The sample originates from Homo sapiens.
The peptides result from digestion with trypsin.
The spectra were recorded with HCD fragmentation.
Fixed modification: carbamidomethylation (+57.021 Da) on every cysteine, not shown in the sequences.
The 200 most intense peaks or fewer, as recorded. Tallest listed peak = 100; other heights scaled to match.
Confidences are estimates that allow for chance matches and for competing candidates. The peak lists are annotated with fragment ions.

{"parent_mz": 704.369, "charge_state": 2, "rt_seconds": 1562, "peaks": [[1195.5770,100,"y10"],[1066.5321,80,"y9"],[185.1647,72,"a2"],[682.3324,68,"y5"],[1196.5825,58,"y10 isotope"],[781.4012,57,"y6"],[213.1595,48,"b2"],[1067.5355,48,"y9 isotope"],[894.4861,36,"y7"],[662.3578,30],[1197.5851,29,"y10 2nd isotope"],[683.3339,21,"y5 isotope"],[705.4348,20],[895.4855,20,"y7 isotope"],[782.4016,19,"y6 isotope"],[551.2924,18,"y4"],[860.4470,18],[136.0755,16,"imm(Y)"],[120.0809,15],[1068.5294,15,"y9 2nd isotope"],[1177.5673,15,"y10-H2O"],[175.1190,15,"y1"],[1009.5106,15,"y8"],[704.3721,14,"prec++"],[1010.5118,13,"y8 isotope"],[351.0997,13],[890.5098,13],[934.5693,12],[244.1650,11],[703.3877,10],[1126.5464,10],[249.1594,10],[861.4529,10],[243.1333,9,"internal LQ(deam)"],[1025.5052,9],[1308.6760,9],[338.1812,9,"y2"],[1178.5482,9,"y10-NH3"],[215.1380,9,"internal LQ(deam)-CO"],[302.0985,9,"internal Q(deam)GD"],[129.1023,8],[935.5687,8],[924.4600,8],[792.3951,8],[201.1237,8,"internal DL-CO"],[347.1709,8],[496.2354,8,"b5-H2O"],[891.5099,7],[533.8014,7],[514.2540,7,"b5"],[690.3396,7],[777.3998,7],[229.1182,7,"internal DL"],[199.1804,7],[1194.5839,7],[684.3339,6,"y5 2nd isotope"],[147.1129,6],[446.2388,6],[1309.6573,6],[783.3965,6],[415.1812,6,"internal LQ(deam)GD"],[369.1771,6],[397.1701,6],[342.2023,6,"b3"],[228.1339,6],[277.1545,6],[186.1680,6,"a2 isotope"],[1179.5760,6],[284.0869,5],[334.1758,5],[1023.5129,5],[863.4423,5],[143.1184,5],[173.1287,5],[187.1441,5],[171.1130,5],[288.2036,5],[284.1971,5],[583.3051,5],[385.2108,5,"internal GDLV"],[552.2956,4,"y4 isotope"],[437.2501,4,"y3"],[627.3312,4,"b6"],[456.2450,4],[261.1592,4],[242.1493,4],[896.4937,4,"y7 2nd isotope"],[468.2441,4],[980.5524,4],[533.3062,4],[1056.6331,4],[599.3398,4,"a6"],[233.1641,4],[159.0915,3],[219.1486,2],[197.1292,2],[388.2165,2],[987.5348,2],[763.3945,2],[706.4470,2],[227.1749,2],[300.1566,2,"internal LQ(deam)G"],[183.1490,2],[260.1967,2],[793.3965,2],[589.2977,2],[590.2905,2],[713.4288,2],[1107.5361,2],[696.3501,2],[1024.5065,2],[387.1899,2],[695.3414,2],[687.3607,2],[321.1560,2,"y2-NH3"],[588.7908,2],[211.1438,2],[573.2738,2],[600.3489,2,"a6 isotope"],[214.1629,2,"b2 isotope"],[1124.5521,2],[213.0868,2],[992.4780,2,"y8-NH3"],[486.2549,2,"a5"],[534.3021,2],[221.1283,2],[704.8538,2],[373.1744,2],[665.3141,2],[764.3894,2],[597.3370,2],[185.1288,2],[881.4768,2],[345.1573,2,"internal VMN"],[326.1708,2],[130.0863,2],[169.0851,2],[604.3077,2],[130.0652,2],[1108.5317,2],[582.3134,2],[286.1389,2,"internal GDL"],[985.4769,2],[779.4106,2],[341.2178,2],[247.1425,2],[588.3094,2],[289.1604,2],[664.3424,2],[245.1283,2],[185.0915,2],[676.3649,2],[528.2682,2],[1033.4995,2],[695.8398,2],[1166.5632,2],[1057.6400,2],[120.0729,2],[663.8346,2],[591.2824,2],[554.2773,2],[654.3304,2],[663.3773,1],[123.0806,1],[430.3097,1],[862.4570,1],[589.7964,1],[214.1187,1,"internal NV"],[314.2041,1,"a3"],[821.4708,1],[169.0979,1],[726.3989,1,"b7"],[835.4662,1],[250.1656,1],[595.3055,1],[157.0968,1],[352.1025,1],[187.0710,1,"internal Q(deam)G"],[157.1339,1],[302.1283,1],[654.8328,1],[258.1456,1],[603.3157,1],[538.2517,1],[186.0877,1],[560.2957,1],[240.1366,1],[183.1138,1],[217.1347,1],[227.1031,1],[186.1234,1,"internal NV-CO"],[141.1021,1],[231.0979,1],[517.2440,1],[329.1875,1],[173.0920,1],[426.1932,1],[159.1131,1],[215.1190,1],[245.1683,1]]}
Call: VLQ(deam)GDLVMNVYR
Probability: 99%
PTMs: deamidation on Q3; Order not shown by the fragments: V1-L2